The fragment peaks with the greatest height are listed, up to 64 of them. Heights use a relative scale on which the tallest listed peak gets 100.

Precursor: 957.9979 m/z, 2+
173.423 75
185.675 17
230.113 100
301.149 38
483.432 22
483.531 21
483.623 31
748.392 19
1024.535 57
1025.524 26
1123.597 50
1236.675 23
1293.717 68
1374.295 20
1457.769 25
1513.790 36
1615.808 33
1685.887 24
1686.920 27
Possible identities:
1. TQATGYGLVYILDEMLK (confidence 99%)
Mods: none
Elemental formula: C87H139N19O27S
Calculated monoisotopic mass: 1913.9809 Da
Error: +0.2 ppm
Share of listed intensity explained: 58%
Bonds covered: 8 of 16
Stretches of unproven order: T1-Q2, G5-Y6, Y10-I11, L12-K17
Interpreted peaks:
230.113 b2
301.149 b3
748.392 y6
1024.535 y8
1123.597 y9
1236.675 y10
1293.717 y11
1513.790 y13
1685.887 y15

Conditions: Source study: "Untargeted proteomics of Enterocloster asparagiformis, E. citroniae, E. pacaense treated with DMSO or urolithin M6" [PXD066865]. Experimental condition: material: cell lysate; treatment: vehicle (DMSO); time: 4 h. The proteins had been digested by trypsin. MS used: Orbitrap Fusion.